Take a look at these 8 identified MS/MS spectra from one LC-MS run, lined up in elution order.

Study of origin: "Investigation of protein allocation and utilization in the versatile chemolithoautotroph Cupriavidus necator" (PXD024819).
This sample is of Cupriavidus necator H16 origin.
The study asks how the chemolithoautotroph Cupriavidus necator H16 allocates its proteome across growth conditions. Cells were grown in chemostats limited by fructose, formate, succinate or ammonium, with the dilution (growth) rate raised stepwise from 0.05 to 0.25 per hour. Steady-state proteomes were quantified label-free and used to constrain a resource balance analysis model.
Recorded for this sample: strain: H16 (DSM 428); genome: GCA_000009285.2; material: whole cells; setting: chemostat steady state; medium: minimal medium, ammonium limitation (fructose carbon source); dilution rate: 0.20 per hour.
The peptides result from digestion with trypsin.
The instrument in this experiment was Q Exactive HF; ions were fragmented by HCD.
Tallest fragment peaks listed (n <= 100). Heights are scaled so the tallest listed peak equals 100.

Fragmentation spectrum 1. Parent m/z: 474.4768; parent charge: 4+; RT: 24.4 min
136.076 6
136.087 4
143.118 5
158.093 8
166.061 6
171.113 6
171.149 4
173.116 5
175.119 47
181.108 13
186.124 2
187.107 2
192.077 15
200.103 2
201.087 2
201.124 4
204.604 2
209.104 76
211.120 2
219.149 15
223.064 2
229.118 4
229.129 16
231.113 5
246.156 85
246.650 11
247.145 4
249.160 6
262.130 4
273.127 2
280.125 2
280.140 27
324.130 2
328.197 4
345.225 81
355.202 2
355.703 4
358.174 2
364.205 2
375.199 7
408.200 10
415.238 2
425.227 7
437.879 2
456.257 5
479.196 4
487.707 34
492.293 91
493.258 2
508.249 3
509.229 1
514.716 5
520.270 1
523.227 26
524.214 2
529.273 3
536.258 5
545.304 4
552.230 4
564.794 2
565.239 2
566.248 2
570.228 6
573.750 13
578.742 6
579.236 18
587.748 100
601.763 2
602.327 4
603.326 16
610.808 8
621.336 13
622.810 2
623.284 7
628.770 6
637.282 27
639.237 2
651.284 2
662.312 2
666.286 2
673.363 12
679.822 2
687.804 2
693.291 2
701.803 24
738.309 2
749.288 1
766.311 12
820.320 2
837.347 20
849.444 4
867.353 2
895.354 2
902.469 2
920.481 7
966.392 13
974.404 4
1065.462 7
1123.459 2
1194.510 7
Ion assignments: y1 +R at 175.119 | y2 +A at 246.156 | y3 +V at 345.225 | y3(2+) at 173.116 | y4 +F at 492.293 | y4(2+) at 246.650 | y5 +E at 621.336 | y7 +EV at 849.444 | y7(2+) at 425.227 | y8 +A at 920.481 | y9(2+) +H at 529.273 | y10(2+) +A at 564.794 | y12(2+) +DD at 679.822 | b2 +AH at 209.104 | b3 +A at 280.140 | b4 +Q at 408.200 | b4(2+) at 204.604 | b5 +Q at 536.258 | b6 +D at 651.284 | b7 +D at 766.311 | b8 +A at 837.347 | b9 +H at 974.404 | b9(2+) at 487.707 | b10(2+) +A at 523.227 | b11(2+) +E at 587.748 | b12(2+) +V at 637.282 | b13(2+) +E at 701.803 | y1-17 at 158.093 | y2-17 at 229.129 | y3-17 at 328.197 | y5-18 at 603.326 | y8-18 at 902.469 | y9-18(2+) at 520.270 | b3-18 at 262.130 | b7-17 at 749.288 | b8-17 at 820.320 | b9-17(2+) at 479.196 | b10-17(2+) at 514.716 | b11-18(2+) at 578.742 | b11-17(2+) at 579.236 | b12-17(2+) at 628.770 | b13-17(2+) at 693.291 | a2 at 181.108 | int VA-28 at 143.118 | int VA at 171.113 | int AQ at 200.103 | int AE at 201.087 | int EV-28 at 201.124 | int FV-28 at 219.149 | int EV at 229.118 | int FV at 247.145 | int DAH at 324.130
Hits:
1. AHAQQDDAHAEVEFVAR picked at isotope +1 (0.99)
PTMs: none
Cleavages seen: 15 of 16
Observed mass: 1893.878 Da (M+1 peak)

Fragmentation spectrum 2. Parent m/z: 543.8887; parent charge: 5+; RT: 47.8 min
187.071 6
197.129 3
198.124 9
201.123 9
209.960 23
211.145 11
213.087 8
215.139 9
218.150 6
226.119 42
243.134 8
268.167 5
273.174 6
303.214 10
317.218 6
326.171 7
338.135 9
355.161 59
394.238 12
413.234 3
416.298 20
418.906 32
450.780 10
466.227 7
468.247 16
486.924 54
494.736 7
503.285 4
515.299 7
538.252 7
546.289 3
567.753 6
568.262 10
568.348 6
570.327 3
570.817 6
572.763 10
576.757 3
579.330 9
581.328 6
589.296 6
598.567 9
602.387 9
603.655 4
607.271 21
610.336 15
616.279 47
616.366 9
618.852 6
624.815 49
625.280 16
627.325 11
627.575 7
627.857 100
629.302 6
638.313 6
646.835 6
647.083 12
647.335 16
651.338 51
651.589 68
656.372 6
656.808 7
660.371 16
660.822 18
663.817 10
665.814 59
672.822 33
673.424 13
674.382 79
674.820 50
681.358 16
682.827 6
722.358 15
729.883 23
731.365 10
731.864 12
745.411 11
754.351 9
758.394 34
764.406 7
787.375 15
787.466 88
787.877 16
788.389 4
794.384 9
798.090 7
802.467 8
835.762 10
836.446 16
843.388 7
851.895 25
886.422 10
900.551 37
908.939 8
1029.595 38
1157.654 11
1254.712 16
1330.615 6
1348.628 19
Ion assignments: y2 +RK at 303.214 | y3 +I at 416.298 | y4(2+) +E at 273.174 | y5 +E at 674.382 | y6 +L at 787.466 | y6(2+) at 394.238 | y7 +L at 900.551 | y7(2+) at 450.780 | y8 +E at 1029.595 | y8(2+) at 515.299 | y9 +Q at 1157.654 | y9(2+) at 579.330 | y10 +P at 1254.712 | y10(2+) at 627.857 | y10(3+) at 418.906 | y15(2+) at 836.446 | y16(3+) +H at 603.655 | y17(3+) +M at 647.335 | y22(3+) at 835.762 | b2 +IP at 211.145 | b3 +N[Deamidated] at 326.171 | b12(2+) at 638.313 | b14(2+) +SV at 731.365 | b19(3+) at 681.358 | y5-18 at 656.372 | y9-18(2+) at 570.327 | y9-17(2+) at 570.817 | y10-18(2+) at 618.852 | b12-18(2+) at 629.302 | b13-18(2+) at 672.822 | b14-18(2+) at 722.358 | int PQE at 355.161 | int PQEL at 468.247 | int PQELL at 581.328 | b14(2+) M+1 at 731.864
Hits:
1. IPN[Deamidated]THLVMHGSSSVPQELLEEIRK (0.95)
PTMs: deamidation on N3
Precursor error: +0.4 ppm
Cleavages seen: 15 of 23
Observed mass: 2714.407 Da

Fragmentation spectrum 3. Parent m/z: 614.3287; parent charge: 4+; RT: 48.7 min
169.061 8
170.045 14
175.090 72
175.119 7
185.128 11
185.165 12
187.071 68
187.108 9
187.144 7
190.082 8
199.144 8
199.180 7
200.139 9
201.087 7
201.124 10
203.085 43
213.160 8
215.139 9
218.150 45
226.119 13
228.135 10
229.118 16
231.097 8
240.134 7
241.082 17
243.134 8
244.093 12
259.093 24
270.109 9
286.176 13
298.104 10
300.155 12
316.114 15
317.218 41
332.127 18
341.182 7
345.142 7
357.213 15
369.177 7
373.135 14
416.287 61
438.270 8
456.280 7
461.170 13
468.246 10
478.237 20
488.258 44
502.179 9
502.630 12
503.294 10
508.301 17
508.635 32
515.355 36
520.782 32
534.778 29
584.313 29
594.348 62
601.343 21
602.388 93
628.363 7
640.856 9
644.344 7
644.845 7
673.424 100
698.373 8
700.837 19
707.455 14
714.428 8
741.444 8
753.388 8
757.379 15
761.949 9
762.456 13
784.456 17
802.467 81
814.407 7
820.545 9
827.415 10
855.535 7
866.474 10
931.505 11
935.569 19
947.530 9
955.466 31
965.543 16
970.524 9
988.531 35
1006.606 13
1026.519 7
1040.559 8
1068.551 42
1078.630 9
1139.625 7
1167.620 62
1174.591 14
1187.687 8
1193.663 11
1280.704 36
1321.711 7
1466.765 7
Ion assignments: y2 +AK at 218.150 | y3 +V at 317.218 | y4 +V at 416.287 | y5 +V at 515.355 | y6 +S at 602.388 | y7 +A at 673.424 | y8 +E at 802.467 | y9 +E at 931.505 | y10 +G at 988.531 | y12 +N[Deamidated]A at 1174.591 | y13(2+) +L at 644.344 | b2 +AM at 203.085 | b3 +E at 332.127 | b4 +E at 461.170 | b7 +PLR at 827.415 | b8 +Q at 955.466 | b8(2+) at 478.237 | b9 +I at 1068.551 | b9(2+) at 534.778 | b10 +V at 1167.620 | b10(2+) at 584.313 | b11 +L at 1280.704 | b11(2+) at 640.856 | b12(2+) +N[Deamidated] at 698.373 | b13 +A at 1466.765 | y2-18 at 200.139 | y2-17 at 201.124 | y8-18 at 784.456 | y10-18 at 970.524 | b14-18(2+) at 753.388 | a2 at 175.090 | a9 at 1040.559 | a10 at 1139.625 | int IV-28 at 185.165 | int N[Deamidated]A at 187.071 | int SV at 187.108 | int VV at 199.144 | int EA at 201.087 | int IV at 213.160 | int LN[Deamidated] at 229.118 | int EE-28 at 231.097 | int EE-18 at 241.082 | int N[Deamidated]AG at 244.093 | int EE at 259.093 | int SVV at 286.176 | int GEE-18 at 298.104 | int LN[Deamidated]A at 300.155 | int GEE at 316.114 | int ASVV at 357.213 | int N[Deamidated]AGE at 373.135 | int PLRQIV at 707.455 | y13(2+) M+1 at 644.845
Hits:
1. AMEEPLRQIVLN[Deamidated]AGEEASVVVAK (0.95)
PTMs: deamidation on N12
Precursor error: +0.9 ppm
Cleavages seen: 18 of 22
Observed mass: 2453.286 Da

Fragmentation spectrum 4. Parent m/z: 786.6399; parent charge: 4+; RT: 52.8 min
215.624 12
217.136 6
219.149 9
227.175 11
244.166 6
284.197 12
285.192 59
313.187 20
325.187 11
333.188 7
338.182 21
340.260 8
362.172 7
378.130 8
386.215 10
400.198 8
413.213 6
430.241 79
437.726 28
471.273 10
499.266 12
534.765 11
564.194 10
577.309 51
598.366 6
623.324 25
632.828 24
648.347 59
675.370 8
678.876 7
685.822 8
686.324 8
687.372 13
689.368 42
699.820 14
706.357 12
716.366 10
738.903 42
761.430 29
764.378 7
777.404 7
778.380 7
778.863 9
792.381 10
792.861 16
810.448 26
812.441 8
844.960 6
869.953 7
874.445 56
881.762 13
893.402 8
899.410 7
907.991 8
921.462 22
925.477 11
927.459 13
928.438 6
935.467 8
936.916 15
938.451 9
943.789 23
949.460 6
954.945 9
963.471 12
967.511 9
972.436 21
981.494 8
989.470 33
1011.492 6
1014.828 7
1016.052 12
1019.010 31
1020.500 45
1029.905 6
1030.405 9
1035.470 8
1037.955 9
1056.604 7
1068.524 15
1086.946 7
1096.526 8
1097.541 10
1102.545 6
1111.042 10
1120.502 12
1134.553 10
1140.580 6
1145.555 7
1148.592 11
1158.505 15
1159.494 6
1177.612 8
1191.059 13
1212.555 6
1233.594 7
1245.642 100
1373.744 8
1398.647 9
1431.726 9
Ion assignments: y3 +ASR at 333.188 | y4 +P at 430.241 | y4(2+) at 215.624 | y5 +F at 577.309 | y6 +A at 648.347 | y7 +L at 761.430 | y8 +C[Carbamidomethyl] at 921.462 | y11 +GGL at 1148.592 | y12 +P at 1245.642 | y12(2+) at 623.324 | y13 +W at 1431.726 | y13(2+) at 716.366 | y19(2+) at 1019.010 | y24(3+) at 881.762 | y25(3+) +W at 943.789 | y28(3+) +GGV at 1014.828 | b4 at 313.187 | b5 +W at 499.266 | b21(2+) at 1111.042 | b22(2+) +C[Carbamidomethyl] at 1191.059 | y4-17 at 413.213 | b13-17(2+) at 685.822 | b15-18(2+) at 778.380 | b15-17(2+) at 778.863 | a4 at 285.192 | a5 at 471.273 | int PGGL at 325.187 | int GGVW at 400.198 | b13-17(2+) M+1 at 686.324
Hits:
1. VGGVWGFC[Carbamidomethyl]NKPGQVSHWPGGLC[Carbamidomethyl]LAFPASR picked at isotope +2 (0.90)
PTMs: carbamidomethylation on C8 and carbamidomethylation on C22
Cleavages seen: 13 of 28
Observed mass: 3142.530 Da (M+2 peak)

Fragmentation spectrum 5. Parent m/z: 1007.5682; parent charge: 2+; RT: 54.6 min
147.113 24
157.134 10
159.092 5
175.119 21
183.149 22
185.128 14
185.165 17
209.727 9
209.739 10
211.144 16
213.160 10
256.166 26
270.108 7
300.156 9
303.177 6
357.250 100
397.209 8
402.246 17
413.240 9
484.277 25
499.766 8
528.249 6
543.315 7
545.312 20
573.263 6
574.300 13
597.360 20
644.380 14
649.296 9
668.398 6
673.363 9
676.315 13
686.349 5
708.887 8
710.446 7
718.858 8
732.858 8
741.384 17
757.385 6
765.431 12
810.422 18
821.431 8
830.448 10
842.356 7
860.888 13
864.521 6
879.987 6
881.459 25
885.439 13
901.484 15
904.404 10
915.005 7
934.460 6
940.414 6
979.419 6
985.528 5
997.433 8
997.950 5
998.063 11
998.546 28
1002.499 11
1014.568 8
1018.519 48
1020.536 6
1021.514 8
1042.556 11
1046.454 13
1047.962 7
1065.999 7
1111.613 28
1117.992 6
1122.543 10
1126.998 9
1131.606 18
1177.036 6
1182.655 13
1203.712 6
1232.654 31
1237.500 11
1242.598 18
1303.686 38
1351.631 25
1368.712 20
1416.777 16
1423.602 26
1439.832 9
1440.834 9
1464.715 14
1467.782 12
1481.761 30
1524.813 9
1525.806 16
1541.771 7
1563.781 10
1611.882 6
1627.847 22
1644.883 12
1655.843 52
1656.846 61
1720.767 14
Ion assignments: y1 +R at 175.119 | y3 +LN at 402.246 | y5 +GD at 574.300 | y6 +V at 673.363 | y7 +H at 810.422 | y8 +A at 881.459 | y9 +H at 1018.519 | y10 +L at 1131.606 | y11 +T at 1232.654 | y12 +A at 1303.686 | y13 +L at 1416.777 | y13(2+) at 708.887 | y14(2+) +L at 765.431 | y15 +D at 1644.883 | y17(2+) +AI at 915.005 | b2 +AI at 185.128 | b3 +A at 256.166 | b5 +ID at 484.277 | b6 +L at 597.360 | b7 +L at 710.446 | b12 at 1203.712 | b14 +HV at 1439.832 | b16 +GD at 1611.882 | y15-17 at 1627.847 | b9-18 at 864.521 | a2 at 157.134 | precursor-18(2+) at 998.063 | precursor-17(2+) at 998.546 | int AID at 300.156 | int IAID at 413.240 | b14 M+1 at 1440.834
Hits:
1. AIAIDLLATLHAHVGDLNR picked at isotope +1 (0.99)
PTMs: none
Cleavages seen: 15 of 18
Observed mass: 2013.122 Da (M+1 peak)

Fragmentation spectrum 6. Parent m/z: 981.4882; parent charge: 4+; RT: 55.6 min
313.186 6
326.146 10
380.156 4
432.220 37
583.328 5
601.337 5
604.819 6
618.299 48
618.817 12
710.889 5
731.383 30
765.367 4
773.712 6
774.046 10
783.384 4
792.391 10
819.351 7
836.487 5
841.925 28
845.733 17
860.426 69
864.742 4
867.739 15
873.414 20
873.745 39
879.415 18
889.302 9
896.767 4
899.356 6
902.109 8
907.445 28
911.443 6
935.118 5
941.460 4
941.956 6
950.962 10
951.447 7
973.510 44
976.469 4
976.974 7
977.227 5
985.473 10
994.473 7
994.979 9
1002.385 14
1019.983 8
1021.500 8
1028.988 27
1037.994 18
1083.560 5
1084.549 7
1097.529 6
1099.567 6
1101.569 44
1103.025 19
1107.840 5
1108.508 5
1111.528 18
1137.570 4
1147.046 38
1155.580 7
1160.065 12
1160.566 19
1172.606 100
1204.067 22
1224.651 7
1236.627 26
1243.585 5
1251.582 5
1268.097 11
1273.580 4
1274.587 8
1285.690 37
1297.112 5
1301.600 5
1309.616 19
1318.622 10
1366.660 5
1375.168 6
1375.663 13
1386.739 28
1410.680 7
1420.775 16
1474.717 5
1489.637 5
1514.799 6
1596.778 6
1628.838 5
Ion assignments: y3 +QER at 432.220 | y4 +W at 618.299 | y5 +L at 731.383 | y6 +E at 860.426 | y7 +I at 973.510 | y8 +Q at 1101.569 | y9 +A at 1172.606 | y10 +I at 1285.690 | y11 +T at 1386.739 | y12 +Q at 1514.799 | y13 +N at 1628.838 | y24(3+) at 941.460 | b11 at 1099.567 | b12 +H at 1236.627 | b12(2+) at 618.817 | b15(2+) +PSY at 792.391 | b16(2+) +V at 841.925 | b17(2+) +M at 907.445 | b18(2+) +S at 950.962 | b19(2+) +S at 994.473 | b20(2+) +S at 1037.994 | b21(2+) +F at 1111.528 | b22(2+) +A at 1147.046 | b23(2+) +N at 1204.067 | b24(2+) +Q at 1268.097 | b24(3+) at 845.733 | b25(2+) +T at 1318.622 | b25(3+) at 879.415 | b26(2+) +I at 1375.168 | b27(2+) +A at 1410.680 | b28(2+) +Q at 1474.717 | y8-18 at 1083.560 | y8-17 at 1084.549 | y9-17 at 1155.580 | y20-18(2+) at 1160.566 | b15-18(2+) at 783.384 | b18-18(2+) at 941.956 | b19-18(2+) at 985.473 | b20-18(2+) at 1028.988 | b25-18(2+) at 1309.616 | b26-17(2+) at 1366.660 | int IAQ at 313.186 | b19(2+) M+1 at 994.979 | b26(2+) M+1 at 1375.663
Hits:
1. GRLVNLGC[Carbamidomethyl]ATGHPSYVMSSSFANQTIAQIELWQER picked at isotope +2 (0.99)
PTMs: carbamidomethylation on C8
Cleavages seen: 20 of 34
Observed mass: 3921.924 Da (M+2 peak)

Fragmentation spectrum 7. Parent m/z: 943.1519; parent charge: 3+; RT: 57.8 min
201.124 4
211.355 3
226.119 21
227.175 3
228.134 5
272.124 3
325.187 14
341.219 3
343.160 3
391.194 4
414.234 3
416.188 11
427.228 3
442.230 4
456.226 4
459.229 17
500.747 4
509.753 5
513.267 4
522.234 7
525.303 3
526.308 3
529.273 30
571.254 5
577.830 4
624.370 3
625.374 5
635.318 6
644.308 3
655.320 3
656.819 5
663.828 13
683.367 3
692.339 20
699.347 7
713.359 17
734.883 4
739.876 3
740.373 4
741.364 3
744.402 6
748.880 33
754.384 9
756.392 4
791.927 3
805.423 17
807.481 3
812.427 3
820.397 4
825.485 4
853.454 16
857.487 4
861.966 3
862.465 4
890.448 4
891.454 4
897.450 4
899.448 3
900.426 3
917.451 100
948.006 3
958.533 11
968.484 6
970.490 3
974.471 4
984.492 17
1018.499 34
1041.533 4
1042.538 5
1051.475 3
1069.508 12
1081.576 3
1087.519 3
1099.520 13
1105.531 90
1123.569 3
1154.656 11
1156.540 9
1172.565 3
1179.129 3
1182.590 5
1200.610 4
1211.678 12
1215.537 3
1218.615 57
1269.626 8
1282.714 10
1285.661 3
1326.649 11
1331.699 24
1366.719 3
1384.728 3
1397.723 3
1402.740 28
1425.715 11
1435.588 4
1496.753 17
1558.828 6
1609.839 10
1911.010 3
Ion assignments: y3 +TDR at 391.194 | y4 +M at 522.234 | y5 +L at 635.318 | y6 +G at 692.339 | y7 +Q at 820.397 | y8 +P at 917.451 | y8(2+) at 459.229 | y9 +T at 1018.499 | y9(2+) at 509.753 | y10 +S at 1105.531 | y11 +I at 1218.615 | y12 +I at 1331.699 | y13 +A at 1402.740 | y15 +GV at 1558.828 | b4 at 416.188 | b5 +I at 529.273 | b7 +PQ at 754.384 | b8 +V at 853.454 | b8(2+) at 427.228 | b9 +M at 984.492 | b10 +N[Deamidated] at 1099.520 | b11 +G at 1156.540 | b12 +L at 1269.626 | b13 +G at 1326.649 | b13(2+) at 663.828 | b14 +V at 1425.715 | b14(2+) at 713.359 | b15 +A at 1496.753 | b15(2+) at 748.880 | b16 +I at 1609.839 | b16(2+) at 805.423 | b17(2+) +I at 861.966 | b19 +ST at 1911.010 | y8-18 at 899.448 | y8-17 at 900.426 | y9-18(2+) at 500.747 | y10-18 at 1087.519 | y11-18 at 1200.610 | y13-18 at 1384.728 | b13-17(2+) at 655.320 | b15-18(2+) at 739.876 | b15-17(2+) at 740.373 | a14 at 1397.723 | int IS at 201.124 | int PQ at 226.119 | int II at 227.175 | int QV at 228.134 | int PQV at 325.187 | int LGVA at 341.219 | int N[Deamidated]GLG at 343.160 | int PQVM at 456.226 | int PQVMN[Deamidated] at 571.254 | b17(2+) M+1 at 862.465
Hits:
1. GRSDIPQVMN[Deamidated]GLGVAIISTPQGLMTDR (0.99)
PTMs: deamidation on N10
Precursor error: -1.0 ppm
Cleavages seen: 20 of 26
Observed mass: 2826.434 Da

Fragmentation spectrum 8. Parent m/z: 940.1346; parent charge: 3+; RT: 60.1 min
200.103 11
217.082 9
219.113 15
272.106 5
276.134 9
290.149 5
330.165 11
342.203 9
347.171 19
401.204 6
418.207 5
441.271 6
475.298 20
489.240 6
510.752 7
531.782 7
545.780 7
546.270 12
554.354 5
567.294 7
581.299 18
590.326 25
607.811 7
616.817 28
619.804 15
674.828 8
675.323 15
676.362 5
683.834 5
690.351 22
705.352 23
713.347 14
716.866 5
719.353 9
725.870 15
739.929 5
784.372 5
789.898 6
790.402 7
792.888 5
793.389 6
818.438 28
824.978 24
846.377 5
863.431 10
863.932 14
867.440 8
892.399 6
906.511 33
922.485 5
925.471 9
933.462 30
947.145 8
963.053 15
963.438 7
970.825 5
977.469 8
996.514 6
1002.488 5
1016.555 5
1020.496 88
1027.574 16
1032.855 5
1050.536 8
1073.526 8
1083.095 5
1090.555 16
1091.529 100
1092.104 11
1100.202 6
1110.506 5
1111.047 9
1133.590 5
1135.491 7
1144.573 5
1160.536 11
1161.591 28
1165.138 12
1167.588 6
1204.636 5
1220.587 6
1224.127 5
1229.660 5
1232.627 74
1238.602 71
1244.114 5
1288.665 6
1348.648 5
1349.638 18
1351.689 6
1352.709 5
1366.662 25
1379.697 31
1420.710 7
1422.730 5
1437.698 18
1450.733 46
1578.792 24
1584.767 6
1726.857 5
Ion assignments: y4 at 475.298 | y5 +D at 590.326 | y6 +D at 705.352 | y7 +L at 818.438 | y8 +D at 933.462 | y9 +S at 1020.496 | y9(2+) at 510.752 | y10 +A at 1091.529 | y10(2+) at 546.270 | y11 +F at 1238.602 | y11(2+) at 619.804 | y12 +Q at 1366.662 | y12(2+) at 683.834 | y13 +A at 1437.698 | y13(2+) at 719.353 | y14 +F at 1584.767 | y14(2+) at 792.888 | y16(2+) +AA at 863.932 | y20(2+) at 1144.573 | y22(2+) +AQ at 1244.114 | y23(3+) +L at 867.440 | b2 +TD at 217.082 | b3 +L at 330.165 | b4 +A at 401.204 | b8 at 977.469 | b8(2+) at 489.240 | b9 +L at 1090.555 | b9(2+) at 545.780 | b10 +A at 1161.591 | b10(2+) at 581.299 | b11 +A at 1232.627 | b11(2+) at 616.817 | b12 +F at 1379.697 | b12(2+) at 690.351 | b13 +A at 1450.733 | b13(2+) at 725.870 | b14 +Q at 1578.792 | b14(2+) at 789.898 | b15(2+) +F at 863.431 | y9-18 at 1002.488 | y11-18 at 1220.587 | y12-18 at 1348.648 | y12-17 at 1349.638 | y12-18(2+) at 674.828 | y12-17(2+) at 675.323 | y14-17(2+) at 784.372 | b9-17 at 1073.526 | b11-18(2+) at 607.811 | b13-18(2+) at 716.866 | a10 at 1133.590 | a11 at 1204.636 | a13 at 1422.730 | int AQ at 200.103 | int AF at 219.113 | int QF at 276.134 | int AAF at 290.149 | int FAQ at 347.171 | int AFAQ at 418.207 | b14(2+) M+1 at 790.402 | y14(2+) M+1 at 793.389
Hits:
1. TDLAQYRELAAFAQFASDLDDATRK picked at isotope +2 (0.99)
PTMs: none
Cleavages seen: 18 of 24
Observed mass: 2817.382 Da (M+2 peak)